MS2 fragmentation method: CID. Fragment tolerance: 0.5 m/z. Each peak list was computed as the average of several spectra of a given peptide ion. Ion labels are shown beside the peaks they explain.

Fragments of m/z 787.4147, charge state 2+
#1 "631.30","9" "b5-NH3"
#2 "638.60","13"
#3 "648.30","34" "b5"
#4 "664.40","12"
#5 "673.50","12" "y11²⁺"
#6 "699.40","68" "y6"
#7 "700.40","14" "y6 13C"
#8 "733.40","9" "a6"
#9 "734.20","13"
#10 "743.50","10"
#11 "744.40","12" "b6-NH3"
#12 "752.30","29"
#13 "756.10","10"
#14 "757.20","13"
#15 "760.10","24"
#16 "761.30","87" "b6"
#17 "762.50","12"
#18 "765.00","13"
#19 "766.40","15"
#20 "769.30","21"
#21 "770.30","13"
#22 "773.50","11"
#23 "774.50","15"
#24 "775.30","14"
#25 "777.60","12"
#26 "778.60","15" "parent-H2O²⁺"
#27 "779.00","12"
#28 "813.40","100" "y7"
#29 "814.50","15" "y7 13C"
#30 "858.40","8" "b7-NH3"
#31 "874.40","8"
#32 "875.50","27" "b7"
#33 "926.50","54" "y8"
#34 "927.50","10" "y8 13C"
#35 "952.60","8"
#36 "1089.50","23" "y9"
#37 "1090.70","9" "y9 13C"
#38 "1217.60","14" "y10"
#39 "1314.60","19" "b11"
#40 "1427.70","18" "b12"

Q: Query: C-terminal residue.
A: That is lysine (K).

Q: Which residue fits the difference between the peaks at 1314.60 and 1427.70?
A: The separation is 113.10, consistent with leucine or isoleucine (L/I) at residue mass 113.08.

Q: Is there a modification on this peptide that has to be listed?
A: Nope.

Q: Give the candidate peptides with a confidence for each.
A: DLQQYINPDNILK
Confidence: 99%

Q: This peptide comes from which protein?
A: CRAL-TRIO domain-containing protein C3H8.02 (SPAC3H8.02, Q10138), residues 308 to 320.